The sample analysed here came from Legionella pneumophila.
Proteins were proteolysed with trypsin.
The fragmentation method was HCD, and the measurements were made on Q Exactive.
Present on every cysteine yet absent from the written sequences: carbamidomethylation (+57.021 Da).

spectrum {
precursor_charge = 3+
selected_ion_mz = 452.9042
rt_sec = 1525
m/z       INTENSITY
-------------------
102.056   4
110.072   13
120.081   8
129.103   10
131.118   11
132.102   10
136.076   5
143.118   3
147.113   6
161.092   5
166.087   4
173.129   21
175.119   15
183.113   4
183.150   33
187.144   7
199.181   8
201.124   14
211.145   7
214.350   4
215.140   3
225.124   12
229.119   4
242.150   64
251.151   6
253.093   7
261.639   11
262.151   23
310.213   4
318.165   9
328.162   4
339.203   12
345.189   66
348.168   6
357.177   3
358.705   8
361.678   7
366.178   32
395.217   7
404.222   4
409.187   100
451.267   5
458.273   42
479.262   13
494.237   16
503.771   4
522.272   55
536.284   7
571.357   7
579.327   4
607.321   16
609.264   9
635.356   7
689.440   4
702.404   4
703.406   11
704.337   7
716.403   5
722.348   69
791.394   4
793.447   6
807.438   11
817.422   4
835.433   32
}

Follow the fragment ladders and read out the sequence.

The 3+ precursor at m/z 452.9042 corresponds to a neutral mass of 1355.691 Da.

y series (read from the C-terminus; start 19.018, water plus a proton):
y1 175.119: +156.101 = R
y2 262.151: +87.032 = S
y3 409.187: +147.036 = M(+15.99)
y4 522.272: +113.085 = L/I
y5 635.356: +113.084 = L/I
From: last y ion; to: whole peptide (MH+); difference: 721.34 = an unresolved gap

b series | from N-terminus | start H+ (1.007):
b2 229.119: +228.112 = a mass that would fit D + L/I, or E + V, or M + P
b3 366.178: +137.059 = H
b4 479.262: +113.084 = L/I
b5 536.284: +57.022 = G
b6 607.321: +71.037 = A
b7 722.348: +115.027 = D
b8 835.433: +113.085 = L/I

These singly charged ions give only part of the sequence: <228.112>HLGADLLM[Oxidation]SR. L = Leu or Ile.

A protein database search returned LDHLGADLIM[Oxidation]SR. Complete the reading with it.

228.112 Da is LD, whose residues add up to 228.111.
Whole peptide: calculated 1355.687 Da, measured 1355.691.

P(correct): 0.99
Fragment matches:
ion	m/z
y1	175.119
y2	262.151
y3	409.187
y4	522.272
y4++	261.639
y5	635.356
b2	229.119
b3	366.178
b4	479.262
b5	536.284
b6	607.321
b7	722.348
b7++	361.678
b8	835.433
y3-CH4SO	345.189
y4-CH4SO	458.273
y5-CH4SO	571.357
b3-H2O	348.168
b7-H2O	704.337
b8-H2O	817.422
a2	201.124
a4	451.267
a6	579.327
a8	807.438
LGA internal	242.150
HL internal	251.151
DH internal	253.093
LGAD internal	357.177
H immonium	110.072